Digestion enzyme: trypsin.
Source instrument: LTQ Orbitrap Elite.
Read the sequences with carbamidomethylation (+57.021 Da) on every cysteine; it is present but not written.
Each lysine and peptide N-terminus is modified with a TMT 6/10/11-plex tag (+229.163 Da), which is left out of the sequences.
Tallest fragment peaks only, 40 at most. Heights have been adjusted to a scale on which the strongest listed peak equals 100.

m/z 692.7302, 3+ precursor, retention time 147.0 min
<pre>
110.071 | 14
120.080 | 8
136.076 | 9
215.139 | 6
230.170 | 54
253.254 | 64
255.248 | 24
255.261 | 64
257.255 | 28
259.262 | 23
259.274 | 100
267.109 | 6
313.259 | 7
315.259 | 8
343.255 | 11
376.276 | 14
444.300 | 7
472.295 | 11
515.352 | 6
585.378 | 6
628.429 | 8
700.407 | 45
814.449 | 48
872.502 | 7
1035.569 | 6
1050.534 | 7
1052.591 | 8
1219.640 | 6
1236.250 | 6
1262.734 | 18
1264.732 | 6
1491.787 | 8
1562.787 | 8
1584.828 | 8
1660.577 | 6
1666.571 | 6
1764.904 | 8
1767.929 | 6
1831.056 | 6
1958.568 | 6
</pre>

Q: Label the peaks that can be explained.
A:
y1 +K 376.28
y6 1052.59
y8 +PL 1262.73
y10 +DN 1491.79
b1 +L 343.26
b2 +E 472.30
b3 +L 585.38
b4 +D 700.41
b5 +N 814.45
y2-17 515.35
y3-17 628.43
y5-17 872.50
y6-17 1035.57
a1 315.26
a2 444.30
imm Y 136.08
intact tag 230.17

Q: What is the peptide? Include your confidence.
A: LELDNPLYDELRK
Est. probability: 0.99